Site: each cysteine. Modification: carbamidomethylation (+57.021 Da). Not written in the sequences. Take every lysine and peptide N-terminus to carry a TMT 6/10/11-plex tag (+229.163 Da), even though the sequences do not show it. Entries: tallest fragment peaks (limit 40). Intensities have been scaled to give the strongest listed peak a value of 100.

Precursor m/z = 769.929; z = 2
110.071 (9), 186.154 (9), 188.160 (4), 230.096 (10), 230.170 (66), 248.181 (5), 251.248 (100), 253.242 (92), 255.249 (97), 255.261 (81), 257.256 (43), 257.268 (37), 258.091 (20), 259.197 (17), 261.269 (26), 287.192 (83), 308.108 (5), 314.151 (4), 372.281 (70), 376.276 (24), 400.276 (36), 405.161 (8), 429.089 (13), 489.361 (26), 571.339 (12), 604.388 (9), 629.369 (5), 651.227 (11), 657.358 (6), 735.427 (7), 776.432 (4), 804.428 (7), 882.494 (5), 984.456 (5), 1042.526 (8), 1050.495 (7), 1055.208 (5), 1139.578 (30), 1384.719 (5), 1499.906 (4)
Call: GIPCFMDLK
ID confidence: 0.99
Competing matches: none close
Modifications: only the fixed ones | Formula: C64[13C]8H117N13[15N]2O17S2 | Calculated monoisotopic mass: 1537.8402 Da | Explained intensity: 42% | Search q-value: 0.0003 | Order not shown by the fragments: none
Peak identities:
  287.192 b1
  372.281 a2
  230.170 cleaved tag
  400.276 b2
  1139.578 y7
  489.361 y2
  376.276 y1
  259.197 a1
  651.227 int. PCFMD
  604.388 y3
  405.161 int. PCF
  1042.526 y6
  1050.495 b7
  735.427 y4
  804.428 b5
  657.358 b4
  882.494 y5
  776.432 a5

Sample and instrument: organism=Cyprinodon variegatus. Sample details: run type: fraction series; material: liver; sex: male; TMT mix: 5 ethinyl estradiol 100 ng/L pools and 5 solvent control (DMSO) pools; time: 7 days exposure. Cleavage enzyme: trypsin. These spectra were measured on LTQ Orbitrap Elite.